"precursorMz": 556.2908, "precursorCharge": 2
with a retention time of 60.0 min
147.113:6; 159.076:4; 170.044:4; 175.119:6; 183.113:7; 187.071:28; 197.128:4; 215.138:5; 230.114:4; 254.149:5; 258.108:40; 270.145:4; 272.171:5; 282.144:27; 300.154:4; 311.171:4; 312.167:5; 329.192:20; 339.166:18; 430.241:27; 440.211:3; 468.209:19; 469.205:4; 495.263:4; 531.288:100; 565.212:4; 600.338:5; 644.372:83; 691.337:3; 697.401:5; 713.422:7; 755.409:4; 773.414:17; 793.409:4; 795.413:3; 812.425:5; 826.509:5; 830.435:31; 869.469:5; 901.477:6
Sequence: [-17.0265]-QVAGEITTGPR (near certain)
PTMs: cyclisation to pyroglutamate on the N-terminus; Matched intensity: 88%; Backbone bonds with an ion: 9 of 10; Precursor neutral mass: 1110.567 Da; Residues the ladder does not order: Q1-V2
What each peak is: int(TG) at 159.076; y1 at 175.119; a2 at 183.113; int(GE) at 187.071; int(IT-18) at 197.128; int(IT) at 215.138; a3 at 254.149; int(AGE) at 258.108; y2 at 272.171; b3 at 282.144; int(GEI) at 300.154; a4 at 311.171; y3-17 at 312.167; y3 at 329.192; b4 at 339.166; y4 at 430.241; a5 at 440.211; b5 at 468.209; y5 at 531.288; y6 at 644.372; y7-18 at 755.409; y7 at 773.414; y8-18 at 812.425; y8 at 830.435; y9 at 901.477

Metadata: Sample organism: Homo sapiens. Conditions of this sample: strain: NB4; material: cells; medium: RPMI-1640; method: label-free nanoLC-MS/MS, Q Exactive, Top10 HCD. MS/MS fragmentation: HCD.